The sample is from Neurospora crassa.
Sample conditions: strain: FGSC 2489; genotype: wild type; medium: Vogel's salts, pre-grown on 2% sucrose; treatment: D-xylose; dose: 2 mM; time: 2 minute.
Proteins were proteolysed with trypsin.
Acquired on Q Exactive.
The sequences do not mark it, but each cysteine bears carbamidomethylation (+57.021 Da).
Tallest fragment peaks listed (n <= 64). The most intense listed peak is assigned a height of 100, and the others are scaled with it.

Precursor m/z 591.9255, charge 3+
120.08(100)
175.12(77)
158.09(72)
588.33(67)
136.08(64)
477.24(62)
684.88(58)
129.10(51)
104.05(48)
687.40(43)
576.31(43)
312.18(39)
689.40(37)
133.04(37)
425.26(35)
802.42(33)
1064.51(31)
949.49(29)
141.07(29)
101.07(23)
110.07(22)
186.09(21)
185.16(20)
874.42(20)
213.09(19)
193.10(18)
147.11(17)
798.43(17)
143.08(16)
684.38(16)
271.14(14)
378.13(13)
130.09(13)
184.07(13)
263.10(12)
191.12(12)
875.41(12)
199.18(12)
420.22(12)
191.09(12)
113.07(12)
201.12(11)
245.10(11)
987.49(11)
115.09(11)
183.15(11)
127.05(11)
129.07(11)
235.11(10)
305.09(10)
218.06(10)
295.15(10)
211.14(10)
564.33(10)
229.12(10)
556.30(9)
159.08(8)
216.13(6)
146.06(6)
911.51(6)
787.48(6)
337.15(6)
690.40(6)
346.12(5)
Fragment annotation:
- y1, 175.12
- y2, 312.18
- y3, 425.26
- y4, 588.33
- y5, 687.40
- y6, 802.42
- y7, 949.49
- y8, 1064.51
- b2, 186.09
- b3, 346.12
- y2-NH3, 295.15
- a2, 158.09
- CG internal, 218.06
- DF-CO internal, 235.11
- DF internal, 263.10
- CGS internal, 305.09
- DFD internal, 378.13
- immonium H, 110.07
- immonium F, 120.08
- immonium C(cam), 133.04
- immonium Y, 136.08
Matches:
1. NACGSGYDFDVYLHR, probability 99%
Molecular formula: C77H108N22O25S
Monoisotopic mass: 1772.7577 Da
Error: -1.7 ppm
Intensity explained: 49%
Bond coverage: 10 of 14
From protein: NADH-ubiquinone oxidoreductase 51 kDa subunit, mitochondrial (nuo-51, P24917)
Precursor neutral mass: 1772.755 Da
Residues the ladder does not order: N1-A2, G4-Y7